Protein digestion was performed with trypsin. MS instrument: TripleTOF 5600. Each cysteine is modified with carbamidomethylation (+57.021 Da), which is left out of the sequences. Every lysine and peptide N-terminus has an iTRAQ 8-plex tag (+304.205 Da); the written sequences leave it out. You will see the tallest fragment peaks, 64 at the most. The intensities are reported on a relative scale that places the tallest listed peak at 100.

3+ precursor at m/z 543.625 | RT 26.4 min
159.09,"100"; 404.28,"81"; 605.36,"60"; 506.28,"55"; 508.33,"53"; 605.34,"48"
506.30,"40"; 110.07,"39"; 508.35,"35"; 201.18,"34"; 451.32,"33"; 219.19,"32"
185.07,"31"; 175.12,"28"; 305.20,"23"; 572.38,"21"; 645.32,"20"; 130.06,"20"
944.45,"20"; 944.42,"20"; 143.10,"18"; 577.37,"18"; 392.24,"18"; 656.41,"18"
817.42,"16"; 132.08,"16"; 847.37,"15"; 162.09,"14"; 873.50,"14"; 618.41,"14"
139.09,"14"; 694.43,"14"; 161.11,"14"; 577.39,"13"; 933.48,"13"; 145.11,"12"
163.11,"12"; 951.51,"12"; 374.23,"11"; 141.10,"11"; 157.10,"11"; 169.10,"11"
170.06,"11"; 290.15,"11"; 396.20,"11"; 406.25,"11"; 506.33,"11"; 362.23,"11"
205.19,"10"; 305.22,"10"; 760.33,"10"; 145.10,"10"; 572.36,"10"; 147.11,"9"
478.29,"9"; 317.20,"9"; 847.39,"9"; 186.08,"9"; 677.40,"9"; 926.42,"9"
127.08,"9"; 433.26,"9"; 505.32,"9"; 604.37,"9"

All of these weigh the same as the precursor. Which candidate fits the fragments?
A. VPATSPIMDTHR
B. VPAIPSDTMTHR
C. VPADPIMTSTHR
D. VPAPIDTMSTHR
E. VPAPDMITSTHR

Candidate B, VPAIPSDTMTHR. b and y ions matched: 3 for A, 7 for B, 3 for C, 4 for D and 3 for E.

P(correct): 99%
Fragment ions: immonium H at 110.07; y(1) at 175.12; y(3)-NH3 at 396.20; b(1) at 404.28; b(3) at 572.38; y(5) at 645.32; y(6) at 760.33; y(7) at 847.37; y(8)-H2O at 926.42; y(8) at 944.42